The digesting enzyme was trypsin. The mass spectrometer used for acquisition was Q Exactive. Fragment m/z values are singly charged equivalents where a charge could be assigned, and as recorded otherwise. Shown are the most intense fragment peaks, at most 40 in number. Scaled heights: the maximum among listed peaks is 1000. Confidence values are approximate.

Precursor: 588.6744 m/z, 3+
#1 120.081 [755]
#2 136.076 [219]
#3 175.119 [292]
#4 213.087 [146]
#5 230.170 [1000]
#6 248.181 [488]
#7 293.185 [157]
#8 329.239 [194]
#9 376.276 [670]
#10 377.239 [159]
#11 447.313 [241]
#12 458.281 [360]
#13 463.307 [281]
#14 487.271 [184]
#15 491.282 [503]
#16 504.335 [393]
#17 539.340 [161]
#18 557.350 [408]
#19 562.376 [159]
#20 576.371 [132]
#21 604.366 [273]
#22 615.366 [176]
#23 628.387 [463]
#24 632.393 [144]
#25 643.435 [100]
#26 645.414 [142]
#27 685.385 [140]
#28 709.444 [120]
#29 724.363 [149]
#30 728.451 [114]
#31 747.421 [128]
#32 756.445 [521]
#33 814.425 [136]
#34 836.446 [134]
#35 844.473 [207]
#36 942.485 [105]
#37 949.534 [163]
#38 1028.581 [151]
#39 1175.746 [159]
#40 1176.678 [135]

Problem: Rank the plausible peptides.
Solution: [TMT6plex]-VNNQEQLFVSK[TMT6plex] (very strong)

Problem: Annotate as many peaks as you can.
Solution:
y1 +K[TMT6plex] 376.276
y2 +S 463.307
y3 +V 562.376
y4 +F 709.444
b1 +[TMT6plex]-V 329.239
b4 +NNQ 685.385
b5 +E 814.425
b6 +Q 942.485
imm. F 120.081
cleaved tag 230.170

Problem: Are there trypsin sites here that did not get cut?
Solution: None.